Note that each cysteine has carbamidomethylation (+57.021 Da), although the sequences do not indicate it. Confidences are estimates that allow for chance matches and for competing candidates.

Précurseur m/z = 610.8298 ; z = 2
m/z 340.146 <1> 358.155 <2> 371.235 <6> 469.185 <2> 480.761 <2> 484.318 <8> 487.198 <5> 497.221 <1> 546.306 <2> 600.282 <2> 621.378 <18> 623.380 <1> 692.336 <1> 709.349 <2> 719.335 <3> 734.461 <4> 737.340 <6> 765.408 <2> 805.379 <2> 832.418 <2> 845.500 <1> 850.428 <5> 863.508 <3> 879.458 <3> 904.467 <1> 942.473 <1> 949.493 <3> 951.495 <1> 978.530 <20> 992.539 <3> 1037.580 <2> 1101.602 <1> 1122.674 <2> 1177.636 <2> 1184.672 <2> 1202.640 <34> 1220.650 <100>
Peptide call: EIDELHLPVR
Assignment confidence: secure, 99%
Modified residues: none
Molecular formula: C54H89N15O17
Precursor mass error: -9.0 ppm
Matched intensity: 76%
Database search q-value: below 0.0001
From protein: glucokinase (PDIGIT_LOCUS12533, A0A9W4UNE0)
Residues: 327-336
Organism: Periconia digitata
Neutral mass: 1219.645 Da
Order not shown by the fragments: P8-R10
Fragment matches: 340.146 b3-H2O | 358.155 b3 | 371.235 y3 | 469.185 b4-H2O | 480.761 y8-H2O++ | 484.318 y4 | 487.198 b4 | 546.306 y9++ | 600.282 b5 | 621.378 y5 | 709.349 a6 | 719.335 b6-H2O | 734.461 y6 | 737.340 b6 | 832.418 b7-H2O | 845.500 y7-H2O | 850.428 b7 | 863.508 y7 | 978.530 y8 | 1220.650 p

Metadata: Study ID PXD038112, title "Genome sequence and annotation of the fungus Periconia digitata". The sample was taken from Periconia digitata. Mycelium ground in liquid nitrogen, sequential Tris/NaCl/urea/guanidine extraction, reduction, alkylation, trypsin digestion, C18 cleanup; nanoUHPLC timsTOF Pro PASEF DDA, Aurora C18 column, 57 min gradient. Sample details: strain: Y3 (CNCM I-4278); material: mycelium. The digestion used trypsin. The mass spectrometer was timsTOF Pro.